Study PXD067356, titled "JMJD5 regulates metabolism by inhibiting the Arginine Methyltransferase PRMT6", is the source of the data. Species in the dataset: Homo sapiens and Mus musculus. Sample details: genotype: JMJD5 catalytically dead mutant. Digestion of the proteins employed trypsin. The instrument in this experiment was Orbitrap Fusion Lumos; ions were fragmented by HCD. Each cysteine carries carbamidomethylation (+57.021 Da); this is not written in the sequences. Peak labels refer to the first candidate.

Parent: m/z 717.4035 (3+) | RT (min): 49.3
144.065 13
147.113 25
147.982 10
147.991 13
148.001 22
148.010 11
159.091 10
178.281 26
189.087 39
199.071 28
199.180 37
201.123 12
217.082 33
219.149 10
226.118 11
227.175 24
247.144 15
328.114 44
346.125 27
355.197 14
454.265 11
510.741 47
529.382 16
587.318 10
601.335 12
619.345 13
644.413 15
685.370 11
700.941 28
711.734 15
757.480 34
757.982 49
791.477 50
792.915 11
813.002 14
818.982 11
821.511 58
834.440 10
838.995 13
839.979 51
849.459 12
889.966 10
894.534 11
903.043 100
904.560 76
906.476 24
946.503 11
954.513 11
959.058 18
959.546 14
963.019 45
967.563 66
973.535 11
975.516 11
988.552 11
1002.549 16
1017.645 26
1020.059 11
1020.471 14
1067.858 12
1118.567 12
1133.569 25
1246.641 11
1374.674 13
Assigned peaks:
903.04: y14^2+
904.56: y7
967.56: y15^2+
821.51: y13^2+
791.48: y6
757.98: y12^2+ 13C
510.74: b8^2+
328.11: b3-18
189.09: a2
199.18: int(II-28)
757.48: y12^2+
217.08: b2
700.94: y11^2+
199.07: b2-18
346.13: b3
1017.65: y8
147.11: y1
227.18: int(II)
959.06: y15-17^2+
1002.55: b16^2+
529.38: y4
711.73: p-17^3+
644.41: y5
813.00: y13-17^2+
1020.47: b8
894.53: y14-17^2+
1246.64: b10
Putative peptide: DTEYQLNRIILFDRLLK
Estimated confidence: almost certain, 99%
Modified residues: none
Elemental formula: C98H160N26O28
Explained intensity: 62%
Backbone bonds with an ion: 12 of 16
Neutral mass: 2149.189 Da